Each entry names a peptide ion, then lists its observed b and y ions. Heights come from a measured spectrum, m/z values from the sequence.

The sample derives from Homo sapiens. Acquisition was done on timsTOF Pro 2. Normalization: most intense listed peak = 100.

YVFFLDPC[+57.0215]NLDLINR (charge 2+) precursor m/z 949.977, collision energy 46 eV
<peaks>
410.207; 100 = b3
515.330; 95 = y4
1114.567; 58 = y9
785.387; 44 = b6
743.441; 38 = y6
402.246; 37 = y3
263.139; 28 = b2
1229.594; 27 = y10
630.357; 26 = y5
670.360; 20 = b5
557.276; 20 = b4
857.484; 20 = y7
1342.678; 20 = y11
1017.515; 19 = y8
</peaks>

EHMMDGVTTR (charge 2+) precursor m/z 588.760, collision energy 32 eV
<peaks>
910.412; 100 = y8
533.304; 87 = y5
779.372; 82 = y7
648.331; 49 = y6
529.190; 39 = b4
476.283; 29 = y4
377.214; 27 = y3
267.109; 25 = b2
398.149; 25 = b3
644.217; 21 = b5
</peaks>

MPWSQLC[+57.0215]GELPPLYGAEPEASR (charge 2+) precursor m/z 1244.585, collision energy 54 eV
<peaks>
559.283; 100 = y5
1286.638; 87 = y12
1202.533; 83 = b10
979.448; 77 = y9
1189.585; 61 = y11
502.212; 52 = b4
743.354; 51 = b6
1399.722; 47 = y13
816.385; 44 = y8
1089.449; 34 = b9
903.385; 30 = b7
688.326; 12 = y6
</peaks>

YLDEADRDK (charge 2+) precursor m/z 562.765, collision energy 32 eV
<peaks>
961.458; 100 = y8
604.305; 61 = y5
533.268; 47 = y4
418.241; 40 = y3
707.288; 35 = b6
733.348; 34 = y6
848.374; 32 = y7
863.389; 18 = b7
</peaks>

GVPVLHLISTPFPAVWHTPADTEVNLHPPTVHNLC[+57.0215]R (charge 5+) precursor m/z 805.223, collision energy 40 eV
<peaks>
547.282; 100 = y9++
951.468; 71 = y16++
1154.566; 52 = y20++
350.171; 51 = y5++
1086.037; 46 = y19++
466.302; 38 = b5
798.404; 30 = y6
615.812; 28 = y10++
1261.730; 28 = b12
843.431; 27 = y14++
353.218; 25 = b4
778.909; 25 = y13++
1035.513; 23 = y18++
1093.557; 23 = y9
699.336; 22 = y5
716.445; 21 = b7
672.354; 20 = y11++
562.277; 20 = y4
916.561; 20 = b9
603.361; 20 = b6
1017.609; 18 = b10
715.414; 17 = b14++
729.375; 17 = y12++
829.529; 17 = b8
448.234; 16 = y3
1233.644; 16 = b23++
1343.700; 16 = y11
1118.599; 14 = b21++
986.987; 13 = y17++
996.504; 10 = y8
</peaks>

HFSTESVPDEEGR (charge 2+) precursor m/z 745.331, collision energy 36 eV
<peaks>
1000.437; 100 = b9
372.167; 96 = b3
1205.528; 96 = y11
702.305; 94 = y6
1118.496; 70 = y10
1017.448; 58 = y9
888.406; 51 = y8
1352.596; 30 = y12
</peaks>

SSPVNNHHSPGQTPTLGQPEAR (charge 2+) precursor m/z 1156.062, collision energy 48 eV
<peaks>
375.199; 100 = y3
960.428; 100 = b9
1438.729; 97 = y14
1351.696; 91 = y13
736.337; 72 = b7
968.516; 72 = y9
1057.481; 69 = b10
472.251; 65 = y4
</peaks>